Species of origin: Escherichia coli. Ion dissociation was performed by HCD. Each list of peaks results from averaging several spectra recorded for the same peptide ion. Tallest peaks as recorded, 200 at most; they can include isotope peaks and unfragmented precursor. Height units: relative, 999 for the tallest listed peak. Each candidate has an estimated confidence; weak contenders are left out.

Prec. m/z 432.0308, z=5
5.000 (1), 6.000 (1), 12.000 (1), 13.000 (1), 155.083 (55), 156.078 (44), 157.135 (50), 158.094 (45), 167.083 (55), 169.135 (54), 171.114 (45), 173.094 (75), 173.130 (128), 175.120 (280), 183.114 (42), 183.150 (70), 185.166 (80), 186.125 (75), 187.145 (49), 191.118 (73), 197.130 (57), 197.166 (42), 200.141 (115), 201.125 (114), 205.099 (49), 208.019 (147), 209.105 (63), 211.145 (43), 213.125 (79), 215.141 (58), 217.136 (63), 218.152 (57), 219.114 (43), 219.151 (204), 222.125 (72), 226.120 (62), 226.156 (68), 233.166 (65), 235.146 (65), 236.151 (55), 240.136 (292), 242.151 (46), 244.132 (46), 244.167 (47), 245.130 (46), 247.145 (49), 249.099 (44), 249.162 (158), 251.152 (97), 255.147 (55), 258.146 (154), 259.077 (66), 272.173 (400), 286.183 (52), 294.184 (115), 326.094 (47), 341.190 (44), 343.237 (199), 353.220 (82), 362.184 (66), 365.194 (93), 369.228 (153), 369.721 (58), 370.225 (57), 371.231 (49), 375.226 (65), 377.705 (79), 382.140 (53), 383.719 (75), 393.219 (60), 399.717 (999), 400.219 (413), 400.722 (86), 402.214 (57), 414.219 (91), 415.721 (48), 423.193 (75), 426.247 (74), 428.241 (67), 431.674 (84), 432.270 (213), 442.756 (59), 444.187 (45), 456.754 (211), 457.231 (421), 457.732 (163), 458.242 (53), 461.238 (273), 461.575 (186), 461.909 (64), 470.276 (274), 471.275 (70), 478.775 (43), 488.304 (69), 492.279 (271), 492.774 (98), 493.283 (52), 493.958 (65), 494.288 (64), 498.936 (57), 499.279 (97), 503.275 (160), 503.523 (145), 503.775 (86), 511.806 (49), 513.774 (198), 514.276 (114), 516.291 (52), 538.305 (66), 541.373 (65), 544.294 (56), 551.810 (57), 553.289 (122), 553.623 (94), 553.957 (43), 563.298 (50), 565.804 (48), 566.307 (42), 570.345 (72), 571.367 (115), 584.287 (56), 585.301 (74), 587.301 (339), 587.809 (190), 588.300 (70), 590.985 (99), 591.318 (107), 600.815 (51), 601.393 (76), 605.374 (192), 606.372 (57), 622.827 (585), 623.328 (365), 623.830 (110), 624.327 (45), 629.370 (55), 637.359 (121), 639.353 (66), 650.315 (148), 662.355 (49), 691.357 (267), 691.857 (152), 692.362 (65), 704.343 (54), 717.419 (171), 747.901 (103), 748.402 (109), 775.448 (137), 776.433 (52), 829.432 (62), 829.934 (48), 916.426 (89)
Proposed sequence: GAEKIYLHAFLDGRDTPPR
P(correct): 0.99
Modified residues: none | Elemental formula: C97H150N28O28 | Intensity explained: 50% | Backbone bonds with an ion: 13 of 18 | From protein: 2,3-bisphosphoglycerate-independent phosphoglycerate mutase (gpmI, P37689) | Position in protein: 142-160
Peak assignments: 175.120 y1; 272.173 y2; 369.228 y3; 470.276 y4; 585.301 y5; 399.717 y7++; 457.231 y8++; 513.774 y9++; 622.827 y11++; 691.357 y12++; 461.238 y12+++; 747.901 y13++; 498.936 y13+++; 829.432 y14++; 553.289 y14+++; 590.985 y15+++; 662.355 b6; 456.754 b8++; 565.804 b10++; 158.094 y1-NH3; 255.147 y2-NH3; 191.118 internal AF-CO; 209.105 internal HA; 219.114 internal AF; 240.136 internal EK-H2O; 251.152 internal LH; 258.146 internal EK; 353.220 internal EKI-H2O; 371.231 internal EKI; 414.219 internal YLH; 444.187 internal DGRD; 370.225 y3 isotope; 400.219 y7++ isotope; 400.722 y7++ 2nd isotope; 457.732 y8++ isotope; 461.575 y12+++ isotope; 461.909 y12+++ 2nd isotope; 471.275 y4 isotope; 499.279 y13+++ isotope; 514.276 y9++ isotope; 553.623 y14+++ isotope; 553.957 y14+++ 2nd isotope; 566.307 b10++ isotope; 591.318 y15+++ isotope; 623.328 y11++ isotope; 623.830 y11++ 2nd isotope; 624.327 y11++ 3rd isotope; 691.857 y12++ isotope; 692.362 y12++ 2nd isotope; 748.402 y13++ isotope; 829.934 y14++ isotope